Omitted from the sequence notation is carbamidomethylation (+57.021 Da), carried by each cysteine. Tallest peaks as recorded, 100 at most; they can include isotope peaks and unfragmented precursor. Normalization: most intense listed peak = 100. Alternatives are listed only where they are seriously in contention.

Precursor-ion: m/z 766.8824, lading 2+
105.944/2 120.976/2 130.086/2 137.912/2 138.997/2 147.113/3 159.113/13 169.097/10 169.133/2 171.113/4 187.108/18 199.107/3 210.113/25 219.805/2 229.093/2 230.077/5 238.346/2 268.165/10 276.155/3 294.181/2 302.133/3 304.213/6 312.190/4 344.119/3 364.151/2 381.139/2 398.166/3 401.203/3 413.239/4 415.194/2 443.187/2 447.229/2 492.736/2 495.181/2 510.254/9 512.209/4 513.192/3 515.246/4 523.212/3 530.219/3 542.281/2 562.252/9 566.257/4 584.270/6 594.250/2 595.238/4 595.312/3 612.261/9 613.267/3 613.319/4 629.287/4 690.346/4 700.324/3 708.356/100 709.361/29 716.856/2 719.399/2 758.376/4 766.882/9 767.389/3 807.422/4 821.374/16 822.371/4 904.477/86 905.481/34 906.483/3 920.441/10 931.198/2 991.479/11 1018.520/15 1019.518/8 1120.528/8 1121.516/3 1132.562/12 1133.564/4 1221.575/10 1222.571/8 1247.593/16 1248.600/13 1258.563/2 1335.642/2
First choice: VSVDNNPVPTSFEK
Estimated probability: 99%
Alternatives: none found
PTMs: none
Theoretical neutral mass: 1531.7518 Da
Intensity explained: 72%
Backbone bonds with an ion: 10 of 13
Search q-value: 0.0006
Taxon: Synechocystis sp.
Peak identities:
147.113: y1 +K
276.155: y2 +E
510.254: y4 +SF
708.356: y6 +PT
807.422: y7 +V
904.477: y8 +P
1018.520: y9 +N
1132.562: y10 +N
1247.593: y11 +D
187.108: b2 +VS
401.203: b4 +VD
515.246: b5 +N
629.287: b6 +N
130.086: y1-NH3
690.346: y6-H2O
169.097: b2-H2O
268.165: b3-H2O
612.261: b6-NH3
159.113: a2
758.376: prec-NH3^2
766.882: prec^2
171.113: internal PT-CO
199.107: internal PT
229.093: internal NN
230.077: internal DN
294.181: internal PVP
302.133: internal SVD
344.119: internal DNN
364.151: internal SFE
443.187: internal VDNN
562.252: internal PTSFE
613.267: b6-NH3 M+1
709.361: y6 M+1
767.389: prec^2 M+1
905.481: y8 M+1
906.483: y8 M+2
1019.518: y9 M+1
1133.564: y10 M+1
1248.600: y11 M+1

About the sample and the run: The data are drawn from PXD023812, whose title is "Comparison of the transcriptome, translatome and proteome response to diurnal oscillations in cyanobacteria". Taxonomy: Synechocystis sp. PCC 6803 substr. GT-I. Bead-beating lysis in 8 M urea/TEAB, DTT/CAA reduction-alkylation, Lys-C then trypsin digestion, C18 Sep-Pak cleanup; nanoLC on 50 cm C18 column, 90 min gradient, Q Exactive HF data-dependent Top 8 acquisition. The sample: strain: PCC 6803 substrain GT-I; material: cells; medium: BG-11; setting: turbidostat photobioreactor, artificial day-night light regime, 7% CO2. Digestion enzyme: trypsin. The instrument was Q Exactive HF, and the fragmentation method was HCD.